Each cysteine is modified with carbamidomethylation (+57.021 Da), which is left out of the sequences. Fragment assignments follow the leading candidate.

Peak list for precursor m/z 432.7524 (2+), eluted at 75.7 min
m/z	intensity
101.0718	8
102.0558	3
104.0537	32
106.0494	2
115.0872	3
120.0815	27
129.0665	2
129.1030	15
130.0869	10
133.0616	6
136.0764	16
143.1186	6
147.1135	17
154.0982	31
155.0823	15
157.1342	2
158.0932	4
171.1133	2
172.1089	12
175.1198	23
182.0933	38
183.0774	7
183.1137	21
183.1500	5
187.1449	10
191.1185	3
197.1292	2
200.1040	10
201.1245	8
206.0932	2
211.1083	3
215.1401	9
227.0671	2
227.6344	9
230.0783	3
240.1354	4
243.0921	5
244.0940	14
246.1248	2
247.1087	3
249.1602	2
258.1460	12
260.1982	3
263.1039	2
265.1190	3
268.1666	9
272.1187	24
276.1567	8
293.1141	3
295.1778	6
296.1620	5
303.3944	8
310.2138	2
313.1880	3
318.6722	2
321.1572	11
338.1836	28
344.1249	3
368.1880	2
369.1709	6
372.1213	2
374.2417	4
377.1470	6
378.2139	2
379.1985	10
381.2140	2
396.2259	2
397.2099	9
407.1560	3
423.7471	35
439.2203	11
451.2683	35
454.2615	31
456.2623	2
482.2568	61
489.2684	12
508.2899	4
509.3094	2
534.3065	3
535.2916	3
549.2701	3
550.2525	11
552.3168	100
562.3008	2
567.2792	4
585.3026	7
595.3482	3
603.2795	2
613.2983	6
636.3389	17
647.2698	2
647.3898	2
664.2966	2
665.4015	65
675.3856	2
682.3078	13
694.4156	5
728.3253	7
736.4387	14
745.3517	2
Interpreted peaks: 552.3168 = y(4); 665.4015 = y(5); 182.0933 = b(2)-H2O; 423.7471 = prec-H2O++; 451.2683 = y(3); 338.1836 = y(2); 175.1198 = y(1); 136.0764 = imm Y; 736.4387 = y(6); 172.1089 = a(2); 321.1572 = y(2)-NH3; 200.1040 = b(2); 187.1449 = internal-IT-CO; 215.1401 = internal-IT; 397.2099 = b(4)-NH3; 101.0718 = a(1); 183.0774 = b(2)-NH3; 295.1778 = b(3)-H2O; 296.1620 = b(3)-NH3; 158.0932 = y(1)-NH3; 313.1880 = b(3); 535.2916 = y(4)-NH3; 534.3065 = y(4)-H2O; 509.3094 = b(5)-H2O; 647.3898 = y(5)-H2O; 396.2259 = b(4)-H2O; 197.1292 = internal-IT-H2O
Peptide: QAITLYR
Certainty: secure, 99%
Calculated mass: 863.4865 Da | Mass error: +4.3 ppm | Explained intensity: 44% | Backbone bonds with an ion: 6 of 6 | From protein: LYR motif-containing protein 4 homolog (bcn92, O46098) | Location: 6-12 | Protein's organism: Drosophila melanogaster | Precursor neutral mass: 863.490 Da

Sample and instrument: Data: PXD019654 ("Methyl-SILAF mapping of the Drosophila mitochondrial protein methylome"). Sample organism: Drosophila melanogaster. The sample was digested using trypsin. Acquired with HCD fragmentation.